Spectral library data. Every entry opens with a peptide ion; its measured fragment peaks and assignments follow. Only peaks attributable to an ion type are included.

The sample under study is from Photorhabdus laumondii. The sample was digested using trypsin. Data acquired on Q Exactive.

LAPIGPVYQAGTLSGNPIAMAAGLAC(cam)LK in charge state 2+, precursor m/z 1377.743
211.148	13 internal PI
254.150	10 internal GPV
260.198	8 y2
268.166	19 internal PIG
282.181	26 b3
420.228	33 y3
424.294	9 a5
452.287	16 b5
464.287	40 internal PIGPV
488.251	14 internal PVYQ
491.265	47 y4
604.349	11 y5
616.310	15 internal PVYQAG
620.417	9 a7
627.351	29 internal PIGPVY
648.409	25 b7
661.371	56 y6
732.408	52 y7
803.445	62 y8
811.473	22 b8
812.463	10 b8 13C
934.486	45 y9
939.530	23 b9
1005.524	59 y10
1010.568	23 b10
1152.102	9 y23(2+)
1152.604	20 y23(2+) 13C
1168.633	10 b12
1172.107	9 y24-NH3(2+)
1180.612	21 y24(2+)
1215.661	100 y12
1277.177	22 y26-NH3(2+)
1281.718	9 b13
1329.704	18 y13
1386.726	47 y14
1473.759	77 y15
1539.820	12 b16
1586.843	33 y16
1687.886	23 y17
1744.912	80 y18
1815.948	71 y19
1926.984	19 y20-NH3
1944.015	32 y20
2107.083	38 y21
2303.202	16 y23
2360.197	19 y24
Confidence in the match: 99%

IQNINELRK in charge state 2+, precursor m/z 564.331
84.045	2 E-H2O immonium
84.081	6 K-NH3 immonium
86.097	100 L/I immonium
101.072	3 Q immonium
129.103	4 y1-H2O
130.087	1 y1-NH3
147.113	4 y1
200.139	3 internal NI-CO
214.156	4 a2
225.123	14 b2-NH3
228.135	1 internal NI
242.150	40 b2
243.109	6 internal QN
303.215	3 y2
339.167	3 b3-NH3
356.193	19 b3
386.737	1 y6(2+)
416.299	6 y3
443.758	6 y7(2+)
482.767	1 b8-NH3(2+)
498.783	15 y8-H2O(2+)
499.277	28 y8-NH3(2+)
507.789	16 y8(2+)
513.274	4 internal NELR
545.341	4 y4
555.822	4 p-NH3(2+)
642.359	3 y5-NH3
659.385	26 y5
755.445	1 y6-NH3
772.468	15 y6
869.484	11 y7-NH3
886.510	79 y7
997.548	7 y8-NH3
1014.572	9 y8
Confidence in the match: 99%

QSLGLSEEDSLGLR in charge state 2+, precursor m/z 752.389
143.118	7 internal LG-CO
171.113	7 internal LG
173.129	5 internal SL-CO
175.119	18 y1
188.103	10 a2
198.088	17 b2-H2O
199.072	6 b2-NH3
201.123	6 internal SL
216.098	24 b2
258.145	7 internal SLG
311.172	17 b3-H2O
312.155	21 b3-NH3
329.182	14 b3
345.225	11 y3
368.193	10 b4-H2O
369.177	40 b4-NH3
386.203	8 b4
481.278	6 b5-H2O
482.264	6 b5-NH3
545.340	22 y5
660.369	14 y6
743.381	76 p-H2O(2+)
789.410	24 y7
918.452	27 y8
987.475	6 y9-H2O
1005.486	100 y9
1118.570	18 y10
1175.592	52 y11
1288.676	20 y12
1375.711	6 y13
Confidence in the match: 99%

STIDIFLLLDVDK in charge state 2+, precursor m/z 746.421
120.081	12 F immonium
129.103	13 y1-H2O
130.087	6 y1-NH3
147.113	18 y1
161.092	31 a2
171.077	13 b2-H2O
187.144	10 internal TI-CO
189.087	65 b2
199.180	5 internal LL-CO
201.123	12 internal ID-CO
215.139	7 internal TI
227.176	7 internal LL
229.118	27 internal ID
233.165	6 internal IF-CO
261.160	15 internal IF
262.140	26 y2
284.161	37 b3-H2O
302.172	7 b3
330.167	12 internal TID
342.203	19 internal IDI
361.208	20 y3
374.244	14 internal IFL
376.187	15 internal DIF
399.187	23 b4-H2O
417.198	65 b4
443.207	6 internal LDVD
455.285	6 internal LLLD
476.235	52 y4
487.332	5 internal IFLL
489.271	24 internal IDIF
502.291	7 a5
512.273	10 b5-H2O
530.285	12 b5
589.320	47 y5
659.340	7 b6-H2O
677.349	6 b6
702.404	52 y6
815.488	54 y7
962.556	100 y8
1075.640	29 y9
1190.668	57 y10
1303.754	15 y11
Confidence in the match: 99%

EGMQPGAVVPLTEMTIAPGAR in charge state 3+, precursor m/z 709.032
175.120	16 y1
187.072	10 b2
226.119	13 internal PGA
294.182	25 internal PLT-H2O
300.102	17 b3-H2O
312.193	11 internal PLT
317.129	11 internal GMQ
325.187	100 internal PGAV
383.204	14 y4-NH3
400.230	64 y4
424.257	33 internal PGAVV
428.160	10 b4-H2O
441.235	9 internal PLTE
446.170	17 b4
471.268	74 y5
472.264	21 y5 13C
584.353	51 y6
619.833	11 y12-H2O(2+)
628.835	10 y12(2+)
685.400	71 y7
770.351	29 b8
816.440	42 y8
869.420	57 b9
945.484	20 y9
1046.531	29 y10
1047.520	24 y10 13C
1238.659	17 y12-H2O
1256.669	30 y12
Confidence in the match: 99%